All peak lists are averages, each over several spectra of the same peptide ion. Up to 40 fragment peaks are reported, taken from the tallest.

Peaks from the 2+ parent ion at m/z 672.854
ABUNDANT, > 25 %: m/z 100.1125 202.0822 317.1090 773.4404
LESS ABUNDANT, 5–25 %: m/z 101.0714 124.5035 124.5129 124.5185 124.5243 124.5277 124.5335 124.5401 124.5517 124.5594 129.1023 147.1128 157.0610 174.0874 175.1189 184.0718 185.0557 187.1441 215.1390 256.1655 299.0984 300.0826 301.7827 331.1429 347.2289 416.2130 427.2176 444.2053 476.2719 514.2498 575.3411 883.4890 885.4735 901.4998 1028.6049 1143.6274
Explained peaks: 101.0714 (immonium Q), 129.1023 (y1-H2O), 147.1128 (y1), 174.0874 (a2), 184.0718 (b2-H2O), 185.0557 (b2-NH3), 202.0822 (b2), 256.1655 (internal I[Methyl]Q), 299.0984 (b3-H2O), 300.0826 (b3-NH3), 317.1090 (b3), 347.2289 (y3), 416.2130 (a4), 427.2176 (internal PTVE), 444.2053 (b4), 476.2719 (y4), 514.2498 (internal PTVES), 575.3411 (y5), 773.4404 (y7), 883.4890 (y8-H2O), 901.4998 (y8), 1028.6049 (y9), 1143.6274 (y10)
Top candidate: NSDI[Methyl]QPTVESLK, firm, 99%
Chemical formula: C57H97N15O22
Monoisotopic mass: 1343.6933 Da
Backbone bonds with an ion: 8 of 11

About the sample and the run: Species: Escherichia coli. Dissociation method: HCD.